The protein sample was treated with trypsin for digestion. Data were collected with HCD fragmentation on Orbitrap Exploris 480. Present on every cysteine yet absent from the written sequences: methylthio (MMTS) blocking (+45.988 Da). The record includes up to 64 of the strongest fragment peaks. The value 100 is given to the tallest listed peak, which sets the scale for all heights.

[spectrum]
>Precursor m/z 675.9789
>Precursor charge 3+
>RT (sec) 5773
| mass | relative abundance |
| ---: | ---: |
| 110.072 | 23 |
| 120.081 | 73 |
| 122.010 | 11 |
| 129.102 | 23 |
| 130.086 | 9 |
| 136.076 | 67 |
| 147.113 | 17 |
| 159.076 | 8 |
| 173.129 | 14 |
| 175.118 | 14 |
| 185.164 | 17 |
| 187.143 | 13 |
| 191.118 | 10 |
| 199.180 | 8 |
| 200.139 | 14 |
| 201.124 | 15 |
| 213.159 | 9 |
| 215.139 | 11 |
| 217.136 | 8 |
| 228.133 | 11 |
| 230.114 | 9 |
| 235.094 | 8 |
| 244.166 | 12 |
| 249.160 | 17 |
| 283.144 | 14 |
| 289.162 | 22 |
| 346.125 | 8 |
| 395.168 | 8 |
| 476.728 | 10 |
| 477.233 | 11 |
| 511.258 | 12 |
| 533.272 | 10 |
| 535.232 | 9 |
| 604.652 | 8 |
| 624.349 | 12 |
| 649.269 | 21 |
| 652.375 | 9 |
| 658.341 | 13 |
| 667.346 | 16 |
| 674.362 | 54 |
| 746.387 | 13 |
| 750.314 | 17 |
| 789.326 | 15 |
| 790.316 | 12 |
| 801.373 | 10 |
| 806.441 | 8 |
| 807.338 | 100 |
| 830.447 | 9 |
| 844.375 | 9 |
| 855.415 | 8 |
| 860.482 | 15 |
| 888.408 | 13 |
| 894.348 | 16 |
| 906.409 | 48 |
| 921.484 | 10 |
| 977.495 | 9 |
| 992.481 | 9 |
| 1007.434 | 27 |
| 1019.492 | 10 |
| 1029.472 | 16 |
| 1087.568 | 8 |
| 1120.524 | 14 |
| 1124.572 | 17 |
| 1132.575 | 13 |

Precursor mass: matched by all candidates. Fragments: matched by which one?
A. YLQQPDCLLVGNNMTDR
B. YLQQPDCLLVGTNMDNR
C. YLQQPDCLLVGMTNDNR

Best fit: B
A count of matched b and y ions gives 10 for A, 13 for B and 11 for C.

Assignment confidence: almost certain, 99%
Annotated peaks:
807.34: y7
136.08: immonium Y
906.41: y8
1007.43: b8
289.16: y2
649.27: y5
750.31: y6
185.16: LV-CO internal
249.16: a2
894.35: b7
789.33: y7-H2O
1120.52: b9
175.12: y1
1132.58: y10
888.41: y8-H2O
790.32: y7-NH3
533.27: b4
1019.49: y9
535.23: y4
213.16: LV internal
159.08: GT internal
395.17: y7-H2O 2+